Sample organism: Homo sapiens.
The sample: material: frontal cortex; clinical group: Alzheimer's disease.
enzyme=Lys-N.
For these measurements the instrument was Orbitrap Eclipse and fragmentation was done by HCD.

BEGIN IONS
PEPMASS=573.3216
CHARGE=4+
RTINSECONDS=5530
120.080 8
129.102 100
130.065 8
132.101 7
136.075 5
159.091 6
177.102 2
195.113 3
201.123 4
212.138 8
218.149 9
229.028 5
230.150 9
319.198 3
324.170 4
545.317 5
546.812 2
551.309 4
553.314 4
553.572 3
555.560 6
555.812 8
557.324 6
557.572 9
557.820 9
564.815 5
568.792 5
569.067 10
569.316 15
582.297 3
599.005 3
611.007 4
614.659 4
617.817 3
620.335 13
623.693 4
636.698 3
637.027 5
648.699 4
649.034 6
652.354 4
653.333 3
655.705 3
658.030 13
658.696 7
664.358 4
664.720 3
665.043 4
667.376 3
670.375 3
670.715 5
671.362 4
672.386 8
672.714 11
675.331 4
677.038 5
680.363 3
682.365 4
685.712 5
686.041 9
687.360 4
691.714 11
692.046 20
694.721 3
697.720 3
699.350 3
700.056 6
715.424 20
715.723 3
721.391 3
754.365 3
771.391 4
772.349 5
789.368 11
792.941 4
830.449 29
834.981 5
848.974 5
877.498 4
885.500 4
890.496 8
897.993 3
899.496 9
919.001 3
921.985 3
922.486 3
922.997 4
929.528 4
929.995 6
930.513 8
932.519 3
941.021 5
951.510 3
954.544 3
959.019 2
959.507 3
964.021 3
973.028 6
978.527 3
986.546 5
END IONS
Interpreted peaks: 692.05: b(19) 3+ 13C, 569.32: p-NH3 4+ 13C, 620.34: b(17) 3+, 658.03: b(18) 3+, 691.71: b(19) 3+, 672.71: y(19) 3+ 13C, 569.07: p-NH3 4+, 557.82: p-CH4SO 4+ 13C2, 218.15: y(2), 557.57: p-CH4SO 4+ 13C, 212.14: b(2)-CH4SO, 120.08: imm. F, 672.39: y(19) 3+, 557.32: p-CH4SO 4+, 930.00: b(17) 2+, 986.55: b(18) 2+, 201.12: y(2)-NH3, 721.39: y(20) 3+, 582.30: b(10) 2+, 319.20: y(3), 617.82: b(11) 2+
Peptide: KM(+15.99)FGIDRDAIAQAVRGLITKA
Est. probability: 90%
Chemical formula: C100H172N30O29S
Theoretical neutral mass: 2289.2627 Da
Precursor mass error: -2.4 ppm
Intensity explained: 27%
Bond coverage: 7 of 20
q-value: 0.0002
Protein match: Transketolase (TKT, P29401)
Residues the ladder does not order: F3-I10, Q12-L17, K20-A21